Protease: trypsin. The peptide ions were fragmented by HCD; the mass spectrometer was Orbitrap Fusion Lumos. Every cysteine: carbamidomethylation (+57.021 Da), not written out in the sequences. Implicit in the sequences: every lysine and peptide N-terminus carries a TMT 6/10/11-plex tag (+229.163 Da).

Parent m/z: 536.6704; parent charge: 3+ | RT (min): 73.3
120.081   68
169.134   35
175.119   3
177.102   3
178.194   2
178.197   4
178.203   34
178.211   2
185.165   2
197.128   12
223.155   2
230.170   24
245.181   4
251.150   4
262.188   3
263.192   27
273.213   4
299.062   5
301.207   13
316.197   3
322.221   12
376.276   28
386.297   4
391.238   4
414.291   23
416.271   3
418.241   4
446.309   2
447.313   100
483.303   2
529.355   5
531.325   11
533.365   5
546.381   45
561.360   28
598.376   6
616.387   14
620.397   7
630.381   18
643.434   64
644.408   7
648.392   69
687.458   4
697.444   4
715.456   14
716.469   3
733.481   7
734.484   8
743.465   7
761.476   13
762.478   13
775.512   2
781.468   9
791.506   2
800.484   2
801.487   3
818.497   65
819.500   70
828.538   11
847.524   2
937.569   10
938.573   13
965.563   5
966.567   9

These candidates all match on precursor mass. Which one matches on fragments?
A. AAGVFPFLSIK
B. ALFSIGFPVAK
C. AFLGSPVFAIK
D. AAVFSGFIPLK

Which one? B, ALFSIGFPVAK.

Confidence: 0.99
Labelled peaks: 120.081 immonium F, 169.134 internal PV-CO, 197.128 internal PV, 230.170 tag ion, 273.213 a1, 301.207 b1, 322.221 y4 2+, 376.276 y1, 386.297 a2, 414.291 b2, 447.313 y2, 529.355 y3-NH3, 533.365 a3, 546.381 y3, 561.360 b3, 620.397 a4, 630.381 b4-H2O, 643.434 y4, 648.392 b4, 733.481 a5, 743.465 b5-H2O, 761.476 b5, 800.484 b6-H2O, 818.497 b6, 847.524 y6, 937.569 a7, 965.563 b7